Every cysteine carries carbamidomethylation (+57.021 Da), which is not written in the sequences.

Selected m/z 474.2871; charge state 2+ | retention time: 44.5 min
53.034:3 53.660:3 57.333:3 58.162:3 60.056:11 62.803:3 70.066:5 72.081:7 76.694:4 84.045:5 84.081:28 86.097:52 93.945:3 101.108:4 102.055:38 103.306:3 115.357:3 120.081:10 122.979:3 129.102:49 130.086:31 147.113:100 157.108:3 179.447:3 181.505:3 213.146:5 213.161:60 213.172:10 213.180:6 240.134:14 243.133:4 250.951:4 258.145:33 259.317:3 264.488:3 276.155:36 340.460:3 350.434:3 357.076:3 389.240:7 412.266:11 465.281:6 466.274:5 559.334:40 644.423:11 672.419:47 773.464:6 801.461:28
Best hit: RAIAFLEK (very high, 98%)
Modified residues: none | Chemical formula: C44H74N12O11 | Calculated monoisotopic mass: 946.5600 Da | Mass error: -0.4 ppm | Intensity explained: 75% | From protein: 40S ribosomal protein S25 (CNAG_02359, J9VUU8) | Location: 78-85 | Residues the ladder does not order: R1-A4
Assigned peaks:
ion	m/z
immonium E-H2O	84.045
immonium K-NH3	84.081
immonium L/I	86.097
immonium K	101.108
immonium E	102.055
immonium F	120.081
y1-H2O	129.102
y1-NH3	130.086
y1	147.113
int(LE)	243.133
y2-H2O	258.145
y2	276.155
y3	389.240
b4	412.266
precursor-H2O 2+	465.281
b5	559.334
a6	644.423
b6	672.419
a7	773.464
b7	801.461

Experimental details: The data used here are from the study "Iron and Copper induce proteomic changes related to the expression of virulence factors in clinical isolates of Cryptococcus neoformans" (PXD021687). The sample under study is from Cryptococcus neoformans VNI. Experimental condition: strain: clinical isolate 2807 (VNI); material: cytoplasmic protein extract of yeast cells; medium: minimal medium. Cleavage enzyme: trypsin. Acquisition was done on Q Exactive HF.